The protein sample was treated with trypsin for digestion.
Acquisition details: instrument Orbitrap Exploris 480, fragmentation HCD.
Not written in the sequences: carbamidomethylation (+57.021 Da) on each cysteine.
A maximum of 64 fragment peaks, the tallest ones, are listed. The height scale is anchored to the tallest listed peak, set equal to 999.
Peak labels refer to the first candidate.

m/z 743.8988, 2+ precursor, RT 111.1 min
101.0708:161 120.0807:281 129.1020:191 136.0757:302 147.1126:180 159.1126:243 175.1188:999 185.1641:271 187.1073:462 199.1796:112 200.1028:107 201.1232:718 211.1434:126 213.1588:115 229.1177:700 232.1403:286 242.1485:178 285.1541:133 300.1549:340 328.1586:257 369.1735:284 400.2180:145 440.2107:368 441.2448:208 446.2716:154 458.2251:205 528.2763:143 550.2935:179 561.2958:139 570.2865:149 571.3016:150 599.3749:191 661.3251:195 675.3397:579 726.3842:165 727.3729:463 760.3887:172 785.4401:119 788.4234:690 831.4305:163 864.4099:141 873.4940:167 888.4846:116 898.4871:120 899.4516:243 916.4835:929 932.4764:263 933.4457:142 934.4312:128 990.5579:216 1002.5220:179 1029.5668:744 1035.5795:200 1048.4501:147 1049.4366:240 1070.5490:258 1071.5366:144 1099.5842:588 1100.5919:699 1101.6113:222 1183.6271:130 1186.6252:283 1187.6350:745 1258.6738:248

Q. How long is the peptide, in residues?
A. 14 amino acid residues.

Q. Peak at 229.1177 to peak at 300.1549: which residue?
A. The peaks are 71.0372 apart, matching alanine (A) with residue mass 71.0371.

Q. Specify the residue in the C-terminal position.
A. Arginine (R)

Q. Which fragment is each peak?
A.
y1 +R	175.1188
y2 +G	232.1403
y4 +TI	446.2716
y5 +D	561.2958
y6 +N	675.3397
y7 +L	788.4234
y8 +Q	916.4835
y9 +L	1029.5668
y11 +SA	1187.6350
y12 +A	1258.6738
b2 +DL	229.1177
b3 +A	300.1549
b5 +SA	458.2251
b6 +L	571.3016
y8-NH3	899.4516
b4-H2O	369.1735
b5-H2O	440.2107
a2	201.1232
internal-LQ	242.1485
internal-SALQ	400.2180
Imm-Q	101.0708

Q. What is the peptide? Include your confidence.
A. DLASALQLNDTIGR
Probability correct: 99%